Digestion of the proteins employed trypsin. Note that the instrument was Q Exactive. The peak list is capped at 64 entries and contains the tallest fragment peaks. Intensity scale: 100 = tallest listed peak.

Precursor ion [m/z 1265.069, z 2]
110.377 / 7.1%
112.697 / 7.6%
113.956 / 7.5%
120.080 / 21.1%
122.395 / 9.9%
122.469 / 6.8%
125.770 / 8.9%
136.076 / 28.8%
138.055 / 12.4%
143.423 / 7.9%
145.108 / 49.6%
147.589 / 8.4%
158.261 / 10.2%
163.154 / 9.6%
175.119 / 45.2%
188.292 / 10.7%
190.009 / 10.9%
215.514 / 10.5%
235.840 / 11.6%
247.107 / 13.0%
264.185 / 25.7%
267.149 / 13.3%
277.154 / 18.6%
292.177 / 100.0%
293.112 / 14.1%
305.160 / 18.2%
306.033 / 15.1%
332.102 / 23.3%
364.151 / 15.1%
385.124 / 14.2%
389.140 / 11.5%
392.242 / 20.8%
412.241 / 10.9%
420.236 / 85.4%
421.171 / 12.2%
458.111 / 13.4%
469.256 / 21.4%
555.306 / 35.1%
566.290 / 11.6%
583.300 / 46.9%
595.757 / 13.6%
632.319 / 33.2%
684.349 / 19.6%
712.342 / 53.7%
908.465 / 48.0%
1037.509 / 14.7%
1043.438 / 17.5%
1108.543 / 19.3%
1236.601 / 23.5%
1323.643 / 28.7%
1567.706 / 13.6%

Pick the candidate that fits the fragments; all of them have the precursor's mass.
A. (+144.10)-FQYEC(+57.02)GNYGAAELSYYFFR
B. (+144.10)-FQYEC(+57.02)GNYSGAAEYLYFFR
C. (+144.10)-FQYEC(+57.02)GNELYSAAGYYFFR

B, peptide (+144.10)-FQYEC(+57.02)GNYSGAAEYLYFFR.

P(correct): 99%
Peak labels: imm(F) at 120.080, imm(Y) at 136.076, intact tag at 145.108, y1 at 175.119, a1 at 264.185, internal YL at 277.154, b1 at 292.177, internal YE at 293.112, y2-NH3 at 305.160, internal C(+57.02)GN at 332.102, internal AEY at 364.151, a2 at 392.242, b2 at 420.236, internal QYE at 421.171, y3 at 469.256, a3 at 555.306, b3 at 583.300, y4 at 632.319, a4 at 684.349, b4 at 712.342, y6 at 908.465, y7 at 1037.509, b7 at 1043.438, y8 at 1108.543, y10 at 1236.601, y11 at 1323.643